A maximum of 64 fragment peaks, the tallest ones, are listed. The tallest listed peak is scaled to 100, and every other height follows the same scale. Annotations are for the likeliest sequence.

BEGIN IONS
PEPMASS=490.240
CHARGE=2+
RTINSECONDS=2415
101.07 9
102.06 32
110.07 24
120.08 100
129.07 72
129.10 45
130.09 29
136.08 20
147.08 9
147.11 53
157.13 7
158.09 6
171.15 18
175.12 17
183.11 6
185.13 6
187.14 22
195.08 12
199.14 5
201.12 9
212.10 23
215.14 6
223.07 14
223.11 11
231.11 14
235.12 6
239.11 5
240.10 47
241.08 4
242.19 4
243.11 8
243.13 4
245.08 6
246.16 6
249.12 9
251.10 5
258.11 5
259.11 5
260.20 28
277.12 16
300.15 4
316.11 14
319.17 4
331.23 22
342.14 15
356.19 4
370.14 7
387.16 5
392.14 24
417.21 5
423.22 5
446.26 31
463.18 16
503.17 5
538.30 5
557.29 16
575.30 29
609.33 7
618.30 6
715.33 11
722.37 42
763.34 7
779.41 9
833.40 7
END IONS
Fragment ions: 147.11 y1 +K, 260.20 y2 +L, 331.23 y3 +A, 446.26 y4 +D, 575.30 y5 +E, 722.37 y6 +F, 258.11 b2 +EQ, 129.10 y1-H2O, 130.09 y1-NH3, 242.19 y2-H2O, 557.29 y5-H2O, 833.40 y7-NH3, 240.10 b2-H2O, 241.08 b2-NH3, 387.16 b3-H2O, 102.06 a1, 157.13 internal AL-CO, 185.13 internal AL, 245.08 internal ED, 249.12 internal FE-CO, 259.11 internal FE-H2O, 277.12 internal FE, 300.15 internal DAL, 316.11 internal EDA, 392.14 internal FED, 463.18 internal FEDA, 101.07 immonium Q, 120.08 immonium F
Top hit: EQFEDALK (prob. 0.99)
Modified residues: none | Molecular formula: C43H66N10O16 | Calculated monoisotopic mass: 978.4658 Da | Explained intensity: 60% | Cleavages seen: 6 of 7 | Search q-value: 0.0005 | Protein: DNA replication licensing factor MCM4 (dpa, Q26454) | Location: 840-847 | Taxon: Drosophila melanogaster | Order taken from the database: E1-Q2

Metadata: Taxon: Drosophila melanogaster. Digestion of the proteins employed trypsin. Fragment spectra were generated by HCD and measured on Q Exactive.